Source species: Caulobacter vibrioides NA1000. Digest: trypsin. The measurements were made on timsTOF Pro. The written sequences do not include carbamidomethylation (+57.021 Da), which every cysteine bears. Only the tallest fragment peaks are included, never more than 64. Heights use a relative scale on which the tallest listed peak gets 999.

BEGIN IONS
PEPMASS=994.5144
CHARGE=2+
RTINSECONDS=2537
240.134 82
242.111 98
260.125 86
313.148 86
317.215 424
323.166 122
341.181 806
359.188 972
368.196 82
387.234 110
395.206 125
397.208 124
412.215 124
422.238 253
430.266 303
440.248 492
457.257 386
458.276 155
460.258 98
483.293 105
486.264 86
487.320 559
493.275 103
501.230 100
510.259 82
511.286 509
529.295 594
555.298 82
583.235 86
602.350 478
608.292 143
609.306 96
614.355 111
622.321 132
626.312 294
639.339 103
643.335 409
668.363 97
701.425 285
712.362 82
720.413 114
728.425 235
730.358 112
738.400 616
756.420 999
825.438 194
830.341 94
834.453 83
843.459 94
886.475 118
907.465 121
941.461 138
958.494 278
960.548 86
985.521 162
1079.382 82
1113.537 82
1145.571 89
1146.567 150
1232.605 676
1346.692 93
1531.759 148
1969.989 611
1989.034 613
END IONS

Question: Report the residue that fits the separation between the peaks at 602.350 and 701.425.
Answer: gap=99.075; residue=valine (V); residue mass=99.068

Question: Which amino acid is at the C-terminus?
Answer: Residue: lysine (K).

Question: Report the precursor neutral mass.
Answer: From (m/z − 1.00728) × 2 we get 1987.014 Da.

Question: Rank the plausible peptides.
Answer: {"ASTVVANLSDAEQ[+0.9840]VDGLVAK": "95%"}

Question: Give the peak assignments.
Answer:
242.111 → b3-H2O
260.125 → b3
317.215 → y3
341.181 → b4-H2O
359.188 → b4
440.248 → b5-H2O
487.320 → y5
511.286 → b6-H2O
529.295 → b6
602.350 → y6
608.292 → y12-NH3^2
626.312 → b7-NH3
643.335 → b7
701.425 → y7
728.425 → a8
730.358 → y14^2
738.400 → b8-H2O
756.420 → b8
825.438 → b9-H2O
843.459 → b9
941.461 → b10-NH3
958.494 → b10
985.521 → prec-H2O^2
1145.571 → y11
1232.605 → y12

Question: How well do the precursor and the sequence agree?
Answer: Compared with the calculated m/z (994.5128), the error amounts to +1.6 ppm.